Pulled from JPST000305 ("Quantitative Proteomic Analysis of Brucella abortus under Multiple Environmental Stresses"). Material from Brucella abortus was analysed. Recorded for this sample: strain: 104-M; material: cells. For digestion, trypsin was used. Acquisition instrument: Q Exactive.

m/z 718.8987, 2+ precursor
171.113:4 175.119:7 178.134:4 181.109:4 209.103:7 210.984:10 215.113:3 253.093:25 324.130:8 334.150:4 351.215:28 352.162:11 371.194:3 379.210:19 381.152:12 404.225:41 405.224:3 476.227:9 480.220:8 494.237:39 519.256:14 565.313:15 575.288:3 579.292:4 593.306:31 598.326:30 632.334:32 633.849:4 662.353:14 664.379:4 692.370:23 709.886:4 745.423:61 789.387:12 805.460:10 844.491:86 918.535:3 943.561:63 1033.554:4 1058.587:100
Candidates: {"LGAHDVVILDTAGR": "99%"}
PTMs: none; Calculated monoisotopic mass: 1435.7783 Da; Bond coverage: 11 of 13; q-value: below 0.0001; From protein: Signal recognition particle protein (ffh, Q57B63); Protein's organism: Brucella abortus; Observed mass: 1435.783 Da
Marked peaks: b2+ = 171.113 | y1+ = 175.119 | AH-CO internal = 181.109 | AH internal = 209.103 | y2-NH3+ = 215.113 | HD internal = 253.093 | AHD internal = 324.130 | a4+ = 351.215 | HDV internal = 352.162 | b4+ = 379.210 | GAHD internal = 381.152 | y4+ = 404.225 | b5-H2O+ = 476.227 | b5+ = 494.237 | y5+ = 519.256 | a6+ = 565.313 | b6+ = 593.306 | y11++ = 598.326 | y6+ = 632.334 | y12++ = 633.849 | y13++ = 662.353 | a7+ = 664.379 | b7+ = 692.370 | parent-H2O++ = 709.886 | y7+ = 745.423 | b8+ = 805.460 | y8+ = 844.491 | b9+ = 918.535 | y9+ = 943.561 | y10+ = 1058.587